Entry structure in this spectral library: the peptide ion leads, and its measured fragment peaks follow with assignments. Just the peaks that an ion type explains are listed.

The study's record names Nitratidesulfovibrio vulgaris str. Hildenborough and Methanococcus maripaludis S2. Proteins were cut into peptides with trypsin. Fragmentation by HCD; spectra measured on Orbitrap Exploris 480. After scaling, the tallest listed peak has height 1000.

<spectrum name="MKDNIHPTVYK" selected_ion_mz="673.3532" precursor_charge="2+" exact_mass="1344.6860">
<mz_array>104.053 110.072 129.103 130.087 147.113 260.144 310.178 375.172 543.781 600.307 602.298 607.347 607.830 664.351 664.844 711.362 726.400 739.359 744.402 971.528 1036.525 1086.559 1199.585</mz_array>
<intensity_array>171 69 1000 80 217 88 241 78 98 116 81 485 177 115 224 94 87 286 283 111 116 404 128</intensity_array>
<assignment>"imm. M" "imm. H" "y1-H2O+" "y1-NH3+" "y1+" "b2+" "y2+" "b3+" "y9++" "b10++" "b5+" "y5+" "y10++" "p-H2O++" "p-NH3++" "a6+" "y6-H2O+" "b6+" "y6+" "y8+" "b9+" "y9+" "b10+"</assignment>
</spectrum>
How sure: 99%

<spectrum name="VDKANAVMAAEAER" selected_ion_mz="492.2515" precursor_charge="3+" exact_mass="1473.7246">
<mz_array>104.053 112.087 158.093 173.093 175.091 175.120 201.088 203.086 291.651 304.159 325.189 343.200 356.195 358.175 375.202 385.224 396.226 486.231 504.242 528.272 571.321 575.280 582.293 599.317 646.319 681.364 698.385 777.360 829.436</mz_array>
<intensity_array>385 39 79 41 91 437 61 79 68 42 100 92 42 52 319 48 43 105 416 43 84 785 145 650 1000 88 338 999 92</intensity_array>
<assignment>"imm. M" "imm. R-NH3" "y1-NH3+" "int. AE-CO" "int. MA-CO" "y1+" "int. AE" "int. MA" "b6-NH3++" "y2+" "b3-H2O+" "b3+" "int. ANAV" "y3-NH3+" "y3+" "int. KANA" "b4-H2O+" "y4-H2O+" "y4+" "b5+" "a6+" "y5+" "b6-NH3+" "b6+" "y6+" "b7-NH3+" "b7+" "y7+" "b8+"</assignment>
</spectrum>
How sure: 99%

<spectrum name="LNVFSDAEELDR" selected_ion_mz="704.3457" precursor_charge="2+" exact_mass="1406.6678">
<mz_array>120.081 175.120 186.125 200.140 211.108 214.119 219.151 228.135 247.146 290.147 299.210 310.178 327.204 361.188 403.233 532.278 661.319 732.355 847.382 916.412 934.416 1063.469 1081.484 1180.552 1294.600</mz_array>
<intensity_array>112 175 92 62 110 52 51 933 24 24 22 32 258 25 53 78 93 267 211 31 823 54 1000 368 58</intensity_array>
<assignment>"imm. F" "y1+" "int. NV-CO" "a2+" "b2-NH3+" "int. NV" "int. VF-CO" "b2+" "int. VF" "y2+" "a3+" "b3-NH3+" "b3+" "int. NVF" "y3+" "y4+" "y5+" "y6+" "y7+" "y8-H2O+" "y8+" "y9-H2O+" "y9+" "y10+" "y11+"</assignment>
</spectrum>
How sure: 99%

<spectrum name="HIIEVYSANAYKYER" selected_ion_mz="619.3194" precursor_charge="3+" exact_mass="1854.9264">
<mz_array>110.072 136.076 175.120 199.182 201.124 215.139 223.156 227.177 229.119 243.135 251.151 304.163 342.204 346.224 356.219 364.237 379.697 412.720 415.214 421.725 448.242 467.226 472.237 493.279 505.269 507.752 549.785 551.271 564.353 592.349 595.321 613.652 632.803 682.338 737.854 746.862 755.415 758.388 794.398 794.894 803.401 824.436 829.424 842.448 859.951 895.477 913.486 926.439 943.465 997.486 1014.507 1084.508 1101.538 1247.583 1264.595 1363.662 1492.715</mz_array>
<intensity_array>649 470 140 69 36 79 1000 65 47 313 645 67 136 144 68 120 68 116 84 44 48 317 84 217 36 83 52 109 49 424 296 45 180 182 41 201 145 407 37 54 477 113 244 87 95 52 70 107 377 75 224 104 391 46 319 110 49</intensity_array>
<assignment>"imm. H" "imm. Y" "y1+" "int. II-CO" "int. EV-CO" "int. IE-CO" "a2+" "int. II" "int. EV" "int. IE" "b2+" "y2+" "int. IEV" "b3-H2O+" "int. IIE" "b3+" "y5++" "b7-H2O++" "y6++" "b7++" "b8-H2O++" "y3+" "y7++" "b4+" "int. IEVY" "y8++" "b10++" "y9++" "a5+" "b5+" "y4+" "p-NH3+++" "y10++" "y11++" "y12-H2O++" "y12++" "b6+" "y5+" "y13-H2O++" "y13-NH3++" "y13++" "b7-H2O+" "y6+" "b7+" "y14++" "b8-H2O+" "b8+" "y7-NH3+" "y7+" "y8-NH3+" "y8+" "y9-NH3+" "y9+" "y10-NH3+" "y10+" "y11+" "y12+"</assignment>
</spectrum>
How sure: 99%